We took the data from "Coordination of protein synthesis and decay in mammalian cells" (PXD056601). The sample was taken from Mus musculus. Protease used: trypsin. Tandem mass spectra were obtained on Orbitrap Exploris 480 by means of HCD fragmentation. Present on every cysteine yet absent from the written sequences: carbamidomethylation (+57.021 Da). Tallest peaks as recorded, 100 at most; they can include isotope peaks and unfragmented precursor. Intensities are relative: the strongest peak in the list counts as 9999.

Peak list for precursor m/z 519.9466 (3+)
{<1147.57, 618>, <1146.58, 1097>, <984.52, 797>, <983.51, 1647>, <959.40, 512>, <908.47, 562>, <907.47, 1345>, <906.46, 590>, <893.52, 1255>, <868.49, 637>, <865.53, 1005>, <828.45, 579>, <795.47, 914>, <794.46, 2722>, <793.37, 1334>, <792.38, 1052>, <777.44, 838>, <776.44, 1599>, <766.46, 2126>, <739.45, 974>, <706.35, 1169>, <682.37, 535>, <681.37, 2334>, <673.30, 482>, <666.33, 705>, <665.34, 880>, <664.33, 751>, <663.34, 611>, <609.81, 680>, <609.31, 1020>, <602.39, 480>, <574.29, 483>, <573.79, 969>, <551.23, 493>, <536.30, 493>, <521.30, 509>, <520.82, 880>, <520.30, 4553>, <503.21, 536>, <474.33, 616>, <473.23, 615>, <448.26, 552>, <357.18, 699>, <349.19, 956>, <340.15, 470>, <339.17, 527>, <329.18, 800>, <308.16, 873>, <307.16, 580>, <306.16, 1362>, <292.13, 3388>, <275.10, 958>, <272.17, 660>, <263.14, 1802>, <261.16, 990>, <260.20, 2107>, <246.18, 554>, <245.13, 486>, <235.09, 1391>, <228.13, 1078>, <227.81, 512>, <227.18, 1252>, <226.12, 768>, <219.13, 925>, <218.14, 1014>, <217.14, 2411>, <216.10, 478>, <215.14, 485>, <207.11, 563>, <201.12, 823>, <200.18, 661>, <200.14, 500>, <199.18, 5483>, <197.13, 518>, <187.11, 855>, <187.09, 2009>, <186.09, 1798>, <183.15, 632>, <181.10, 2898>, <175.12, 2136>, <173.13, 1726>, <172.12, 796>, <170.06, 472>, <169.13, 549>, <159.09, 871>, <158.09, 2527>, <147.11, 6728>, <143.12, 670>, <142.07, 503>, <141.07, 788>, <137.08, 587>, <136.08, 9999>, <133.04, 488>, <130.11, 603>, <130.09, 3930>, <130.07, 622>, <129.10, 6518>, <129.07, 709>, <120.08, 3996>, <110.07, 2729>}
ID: LLNAYDEHQTLLK [0.99]
Mods: none | Molecular formula: C70H112N18O22 | Calculated mass: 1556.8199 Da | Error: -1.2 ppm | Intensity explained: 38% | Protein match: Pre-mRNA-processing factor 39 (Prpf39, Q8K2Z2) | Protein's organism: Mus musculus
Fragment ions: 147.11 [y1] | 260.20 [y2] | 474.33 [y4] | 602.39 [y5] | 739.45 [y6] | 868.49 [y7] | 983.51 [y8] | 1146.58 [y9] | 573.79 [y9(2+)] | 609.31 [y10(2+)] | 666.33 [y11(2+)] | 227.18 [b2] | 129.10 [y1-18] | 130.09 [y1-17] | 199.18 [a2] | 110.07 [immonium H] | 136.08 [immonium Y] | 130.11 [y1-18 iso1] | 137.08 [immonium Y iso1] | 200.18 [a2 iso1] | 574.29 [y9(2+) iso1] | 609.81 [y10(2+) iso1] | 984.52 [y8 iso1]